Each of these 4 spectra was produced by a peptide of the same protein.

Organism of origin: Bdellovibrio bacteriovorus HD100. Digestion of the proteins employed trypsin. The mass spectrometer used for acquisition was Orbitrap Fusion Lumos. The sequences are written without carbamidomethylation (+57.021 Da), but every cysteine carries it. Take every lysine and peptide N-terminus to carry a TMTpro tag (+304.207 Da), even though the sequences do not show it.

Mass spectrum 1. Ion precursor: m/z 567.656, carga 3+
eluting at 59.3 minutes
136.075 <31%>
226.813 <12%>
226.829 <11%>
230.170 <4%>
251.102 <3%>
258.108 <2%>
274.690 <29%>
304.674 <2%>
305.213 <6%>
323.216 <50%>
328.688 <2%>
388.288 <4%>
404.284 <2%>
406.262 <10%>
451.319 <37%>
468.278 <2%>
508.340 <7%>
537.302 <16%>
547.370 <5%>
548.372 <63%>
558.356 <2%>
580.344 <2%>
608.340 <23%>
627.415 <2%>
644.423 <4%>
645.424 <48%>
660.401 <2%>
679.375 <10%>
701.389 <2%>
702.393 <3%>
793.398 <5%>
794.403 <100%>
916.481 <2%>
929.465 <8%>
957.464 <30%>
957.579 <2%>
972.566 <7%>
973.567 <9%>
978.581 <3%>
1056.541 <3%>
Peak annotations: 451.319 -> y1 +K, 548.372 -> y2 +P, 274.690 -> y2++, 645.424 -> y3 +P, 323.216 -> y3++, 406.262 -> b1 +T, 537.302 -> b2 +M, 608.340 -> b3 +A, 679.375 -> b4 +A, 794.403 -> b5 +D, 957.464 -> b6 +Y, 1056.541 -> b7 +V, 627.415 -> y3-H2O, 580.344 -> a3, 929.465 -> a6, 258.108 -> internal AAD, 136.075 -> imm(Y), 305.213 -> whole tag
Likeliest peptide: TMAADYVPPK
Estimated probability: 0.99

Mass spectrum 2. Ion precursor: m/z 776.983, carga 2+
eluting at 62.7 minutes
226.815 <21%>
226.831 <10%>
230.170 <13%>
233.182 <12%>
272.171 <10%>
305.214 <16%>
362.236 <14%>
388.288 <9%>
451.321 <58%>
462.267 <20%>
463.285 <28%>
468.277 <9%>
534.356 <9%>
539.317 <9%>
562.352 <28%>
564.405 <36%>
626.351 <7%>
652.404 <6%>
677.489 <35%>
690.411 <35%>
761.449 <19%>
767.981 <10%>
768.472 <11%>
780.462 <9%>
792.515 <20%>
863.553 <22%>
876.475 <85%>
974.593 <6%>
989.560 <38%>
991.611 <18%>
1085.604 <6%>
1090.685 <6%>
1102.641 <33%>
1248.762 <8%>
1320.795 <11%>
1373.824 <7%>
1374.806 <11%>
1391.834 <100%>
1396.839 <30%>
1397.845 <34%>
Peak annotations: 451.321 -> y1 +K, 564.405 -> y2 +L, 677.489 -> y3 +I, 792.515 -> y4 +D, 863.553 -> y5 +A, 991.611 -> y6 +Q, 1090.685 -> y7 +V, 362.236 -> b1 +G, 463.285 -> b2 +T, 562.352 -> b3 +V, 690.411 -> b4 +Q, 761.449 -> b5 +A, 876.475 -> b6 +D, 989.560 -> b7 +I, 1102.641 -> b8 +L, 974.593 -> y6-NH3, 534.356 -> a3, 767.981 -> prec-H2O++, 768.472 -> prec-NH3++, 305.214 -> whole tag
Likeliest peptide: GTVQADILK
Estimated probability: 0.99

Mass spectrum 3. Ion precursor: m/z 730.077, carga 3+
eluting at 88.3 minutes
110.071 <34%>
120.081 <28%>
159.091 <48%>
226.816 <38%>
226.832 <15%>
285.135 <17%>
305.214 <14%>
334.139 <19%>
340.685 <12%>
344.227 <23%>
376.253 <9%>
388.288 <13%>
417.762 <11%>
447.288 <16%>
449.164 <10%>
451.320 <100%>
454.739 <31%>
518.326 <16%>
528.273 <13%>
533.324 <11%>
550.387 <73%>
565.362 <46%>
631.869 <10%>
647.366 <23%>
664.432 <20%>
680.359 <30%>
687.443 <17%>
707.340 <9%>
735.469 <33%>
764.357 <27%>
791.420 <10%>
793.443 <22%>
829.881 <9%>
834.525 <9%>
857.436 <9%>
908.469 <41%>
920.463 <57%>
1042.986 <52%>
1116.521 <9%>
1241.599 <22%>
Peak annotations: 451.320 -> y1 +K, 565.362 -> y2 +N, 664.432 -> y3 +V, 735.469 -> y4 +A, 533.324 -> b2 +ID, 680.359 -> b3 +M[Oxidation], 793.443 -> b4 +I, 908.469 -> b5 +D, 1241.599 -> b8 +FAD, 631.869 -> y9-H2O++, 334.139 -> internal DFA, 449.164 -> internal DFAD, 120.081 -> imm(F), 305.214 -> whole tag
Likeliest peptide: IDM[Oxidation]IDFADLVAVNK
Estimated probability: 0.99

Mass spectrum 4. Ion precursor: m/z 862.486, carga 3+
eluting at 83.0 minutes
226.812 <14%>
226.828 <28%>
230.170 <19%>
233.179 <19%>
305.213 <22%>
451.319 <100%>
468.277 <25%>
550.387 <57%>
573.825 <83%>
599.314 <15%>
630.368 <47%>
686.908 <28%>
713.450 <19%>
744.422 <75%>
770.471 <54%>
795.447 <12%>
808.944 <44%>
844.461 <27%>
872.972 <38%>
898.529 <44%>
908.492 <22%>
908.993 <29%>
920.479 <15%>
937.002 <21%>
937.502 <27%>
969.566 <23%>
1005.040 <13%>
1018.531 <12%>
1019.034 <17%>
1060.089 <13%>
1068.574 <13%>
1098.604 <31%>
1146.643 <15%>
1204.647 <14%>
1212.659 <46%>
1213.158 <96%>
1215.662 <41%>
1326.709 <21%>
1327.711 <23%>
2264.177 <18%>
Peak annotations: 451.319 -> y1 +K, 550.387 -> y2 +V, 713.450 -> y3 +Y, 770.471 -> y4 +G, 898.529 -> y6 +GA, 969.566 -> y7 +A, 1098.604 -> y8 +E, 1326.709 -> y10 +LD, 468.277 -> b1 +Y, 599.314 -> b2 +M, 1146.643 -> b4 +KD, 573.825 -> b4++, 630.368 -> b5++ +L, 686.908 -> b6++ +L, 744.422 -> b7++ +D, 808.944 -> b8++ +E, 844.461 -> b9++ +A, 872.972 -> b10++ +G, 908.492 -> b11++ +A, 937.002 -> b12++ +G, 1018.531 -> b13++ +Y, 305.213 -> whole tag, 908.993 -> b11++ M+1, 937.502 -> b12++ M+1, 1019.034 -> b13++ M+1, 1327.711 -> y10 M+1
Likeliest peptide: YMKDLLDEAGAGYVK
Estimated probability: 0.99

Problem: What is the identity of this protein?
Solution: Fused isobutyryl-CoA mutase (icmF, Q6MLZ8).

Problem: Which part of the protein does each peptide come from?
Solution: YMKDLLDEAGAGYVK (78-92), IDMIDFADLVAVNK (332-345), GTVQADILK (712-720), TMAADYVPPK (993-1002).

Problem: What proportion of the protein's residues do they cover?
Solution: 4% of the sequence (48 out of 1079 residues).